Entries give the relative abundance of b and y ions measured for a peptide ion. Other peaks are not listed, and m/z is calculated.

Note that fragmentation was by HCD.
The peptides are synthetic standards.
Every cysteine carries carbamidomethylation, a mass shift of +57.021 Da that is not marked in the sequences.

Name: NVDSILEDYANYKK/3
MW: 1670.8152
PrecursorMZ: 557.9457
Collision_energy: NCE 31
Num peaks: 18
147.113 240 y1
214.119 500 b2
275.208 140 y2
329.146 60 b3
393.711 110 y6^2
416.178 60 b4
438.271 140 y3
515.746 120 y8^2
552.314 200 y4
572.288 729 y9^2
623.351 380 y5
628.830 210 y10^2
672.346 330 y11^2
729.859 929 y12^2
786.414 390 y6
901.441 669 y7
1030.484 999 y8
1143.568 619 y9

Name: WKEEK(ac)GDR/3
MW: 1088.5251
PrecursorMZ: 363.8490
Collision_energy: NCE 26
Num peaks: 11
158.094 20 b2^2
175.119 290 y1
259.140 100 y4^2
290.146 80 y2
347.167 819 y3
444.224 80 b3
452.230 999 y7^2
517.273 170 y4
573.267 70 b4
646.315 240 y5
775.358 310 y6

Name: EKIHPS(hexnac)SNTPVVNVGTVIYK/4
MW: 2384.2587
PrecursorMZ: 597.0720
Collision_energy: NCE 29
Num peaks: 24
147.113 60 y1
258.145 50 b2
310.176 170 y2
371.229 60 b3
390.237 20 y7^2
399.863 30 b9^3
423.260 100 y3
432.214 20 b10^3
496.792 20 y9^2
498.260 30 b12^3
508.288 100 b4
522.329 70 y4
594.853 20 y11^2
599.291 280 b9^2
623.376 110 y5
647.817 40 b10^2
680.398 999 y6
697.352 210 b11^2
746.886 60 b12^2
779.466 250 y7
803.907 70 b13^2
893.509 400 y8
992.578 100 y9
1197.575 30 b9

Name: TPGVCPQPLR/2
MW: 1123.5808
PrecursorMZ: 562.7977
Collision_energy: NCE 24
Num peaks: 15
175.119 60 y1
199.108 120 b2
256.129 130 b3
355.198 330 b4
385.256 130 y3
385.703 130 y6^2
463.747 60 y8^2
512.274 999 y9^2
515.228 160 b5
610.367 649 y5
740.340 90 b7
770.398 719 y6
869.466 60 y7
926.488 390 y8
950.476 20 b9

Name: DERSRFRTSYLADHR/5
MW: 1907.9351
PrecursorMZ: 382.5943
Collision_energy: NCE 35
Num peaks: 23
156.593 270 y2^2
175.119 490 y1
214.106 60 y3^2
245.077 10 b2
249.625 50 y4^2
306.167 40 y5^2
312.178 999 y2
316.498 10 b7^3
322.659 30 b5^2
350.181 50 b8^3
373.528 60 y9^3
379.192 290 b9^3
427.205 170 y3
433.546 150 b10^3
471.241 80 b11^3
474.244 10 b7^2
494.920 30 b12^3
498.242 170 y4
524.768 10 b8^2
533.262 40 b13^3
568.284 40 b9^2
611.326 40 y5
649.815 60 b10^2

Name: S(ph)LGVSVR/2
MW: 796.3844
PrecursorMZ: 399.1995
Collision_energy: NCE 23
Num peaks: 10
175.119 60 y1
259.158 10 y5^2
274.187 20 y2
281.090 50 b2
315.700 10 y6^2
338.111 40 b3
361.219 340 y3
460.288 509 y4
517.309 999 y5
630.393 100 y6

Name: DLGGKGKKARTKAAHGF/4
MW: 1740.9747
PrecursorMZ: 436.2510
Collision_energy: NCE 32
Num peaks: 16
166.086 30 y1
223.108 70 y2
229.118 40 b2
360.167 20 y3
461.612 10 b14^3
467.281 50 y13^3
479.764 20 y9^2
486.288 60 y14^3
505.295 999 y15^3
506.307 40 b10^2
507.299 10 b15^3
526.306 10 b16^3
542.990 40 y16^3
543.812 40 y10^2
607.859 20 y11^2
636.370 110 y12^2

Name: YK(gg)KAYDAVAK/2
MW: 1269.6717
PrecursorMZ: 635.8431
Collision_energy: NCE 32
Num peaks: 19
147.113 360 y1
218.150 619 y2
317.218 110 y3
388.255 250 y4
406.208 320 b2
477.738 110 b7^2
503.282 50 y5
527.272 110 b8^2
534.303 60 b3
554.311 450 y9^2
605.341 120 b4
666.346 160 y6
737.383 519 y7
768.404 80 b5
865.478 999 y8
883.431 190 b6
954.468 290 b7
1053.536 350 b8
1124.573 200 b9

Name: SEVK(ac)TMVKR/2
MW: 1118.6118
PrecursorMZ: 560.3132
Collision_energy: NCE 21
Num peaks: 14
175.119 180 y1
217.082 290 b2
303.214 120 y2
316.150 100 b3
402.282 60 y3
402.742 150 y6^2
452.276 999 y7^2
486.256 130 b4
516.797 60 y8^2
533.323 160 y4
634.370 420 y5
804.476 370 y6
817.412 70 b7
903.544 240 y7